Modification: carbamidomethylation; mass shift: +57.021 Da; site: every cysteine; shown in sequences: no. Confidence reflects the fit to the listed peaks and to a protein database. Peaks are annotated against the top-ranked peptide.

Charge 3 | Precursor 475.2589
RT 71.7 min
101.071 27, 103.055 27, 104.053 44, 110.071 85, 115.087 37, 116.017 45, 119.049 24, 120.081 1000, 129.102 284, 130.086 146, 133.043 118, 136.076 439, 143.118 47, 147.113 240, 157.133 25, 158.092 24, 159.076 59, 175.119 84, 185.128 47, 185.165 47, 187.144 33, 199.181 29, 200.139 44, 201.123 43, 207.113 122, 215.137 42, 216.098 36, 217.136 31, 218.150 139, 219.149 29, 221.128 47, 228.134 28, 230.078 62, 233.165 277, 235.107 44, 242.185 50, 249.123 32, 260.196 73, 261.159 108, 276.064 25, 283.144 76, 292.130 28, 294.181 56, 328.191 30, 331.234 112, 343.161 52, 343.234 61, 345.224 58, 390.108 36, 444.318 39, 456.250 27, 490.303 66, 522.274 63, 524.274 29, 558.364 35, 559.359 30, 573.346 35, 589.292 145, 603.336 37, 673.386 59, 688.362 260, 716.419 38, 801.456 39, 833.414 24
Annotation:
120.081  immonium F
129.102  y1-H2O
130.086  y1-NH3
133.043  immonium C(cam)
147.113  y1
200.139  y2-H2O
201.123  y2-NH3
218.150  y2
242.185  b2
328.191  y6-H2O^2
331.234  y3
343.161  internal-DNI
343.234  b3
390.108  internal-CDN
444.318  y4
490.303  b4
558.364  y5
673.386  y6
833.414  y7
Top candidate: KLTFTCDNILAK
Certainty: 99%
Modified residues: only the fixed ones
Calculated mass: 1422.7541 Da
Explained intensity: 46%
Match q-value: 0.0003
Observed mass: 1422.755 Da

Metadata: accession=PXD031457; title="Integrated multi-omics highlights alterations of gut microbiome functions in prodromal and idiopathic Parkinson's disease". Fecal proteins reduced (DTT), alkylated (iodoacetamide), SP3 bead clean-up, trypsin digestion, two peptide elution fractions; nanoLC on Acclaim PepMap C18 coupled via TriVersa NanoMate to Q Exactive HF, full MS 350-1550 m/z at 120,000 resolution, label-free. The sample: organism: human gut metagenome; material: feces. Peptides were generated by digestion with trypsin. MS instrument: Q Exactive HF.